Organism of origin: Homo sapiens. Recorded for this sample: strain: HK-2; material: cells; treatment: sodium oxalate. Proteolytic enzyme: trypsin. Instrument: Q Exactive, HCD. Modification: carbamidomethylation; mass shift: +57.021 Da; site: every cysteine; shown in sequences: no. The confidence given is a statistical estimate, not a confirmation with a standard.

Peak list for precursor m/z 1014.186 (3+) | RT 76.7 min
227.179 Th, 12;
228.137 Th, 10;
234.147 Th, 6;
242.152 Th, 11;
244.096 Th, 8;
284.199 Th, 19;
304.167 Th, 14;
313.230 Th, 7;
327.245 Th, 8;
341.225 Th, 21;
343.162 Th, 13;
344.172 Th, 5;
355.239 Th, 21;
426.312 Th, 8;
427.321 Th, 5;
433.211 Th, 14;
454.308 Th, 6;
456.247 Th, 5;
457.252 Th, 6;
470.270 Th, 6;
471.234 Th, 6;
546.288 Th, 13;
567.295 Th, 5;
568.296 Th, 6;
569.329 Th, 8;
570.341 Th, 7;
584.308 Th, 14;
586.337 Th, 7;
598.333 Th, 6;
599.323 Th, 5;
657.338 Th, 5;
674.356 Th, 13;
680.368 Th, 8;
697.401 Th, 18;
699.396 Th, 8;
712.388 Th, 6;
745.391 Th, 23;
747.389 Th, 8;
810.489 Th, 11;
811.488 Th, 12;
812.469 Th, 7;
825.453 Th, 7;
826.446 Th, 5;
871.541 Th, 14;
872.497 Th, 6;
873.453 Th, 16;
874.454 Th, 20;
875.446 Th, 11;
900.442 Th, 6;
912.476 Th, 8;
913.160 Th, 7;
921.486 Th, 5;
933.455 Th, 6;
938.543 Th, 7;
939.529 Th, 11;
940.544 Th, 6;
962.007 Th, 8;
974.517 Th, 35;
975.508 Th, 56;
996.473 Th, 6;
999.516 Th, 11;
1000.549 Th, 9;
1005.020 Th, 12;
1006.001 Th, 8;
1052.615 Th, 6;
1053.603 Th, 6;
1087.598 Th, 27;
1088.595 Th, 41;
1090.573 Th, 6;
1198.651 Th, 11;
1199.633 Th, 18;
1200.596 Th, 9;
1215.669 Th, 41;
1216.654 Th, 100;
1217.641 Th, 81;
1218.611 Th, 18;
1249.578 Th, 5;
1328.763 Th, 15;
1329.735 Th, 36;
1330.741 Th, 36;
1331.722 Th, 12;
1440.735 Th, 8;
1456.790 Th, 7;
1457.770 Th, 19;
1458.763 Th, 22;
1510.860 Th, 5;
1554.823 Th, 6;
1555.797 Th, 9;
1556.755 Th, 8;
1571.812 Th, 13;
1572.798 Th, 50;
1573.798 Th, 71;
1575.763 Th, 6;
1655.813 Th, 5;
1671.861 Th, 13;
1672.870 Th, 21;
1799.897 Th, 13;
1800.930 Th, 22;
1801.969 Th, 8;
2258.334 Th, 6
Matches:
1. FDPYEHEALFHTPVEGKEPGTVALVSK[+43.0058] - unlikely
2. PGNPPPGHPGGQSSSGTSQHPPSLSPKPPTR - unlikely
Peak identities under the best match: y11++ at 586.337 | y14 at 1456.790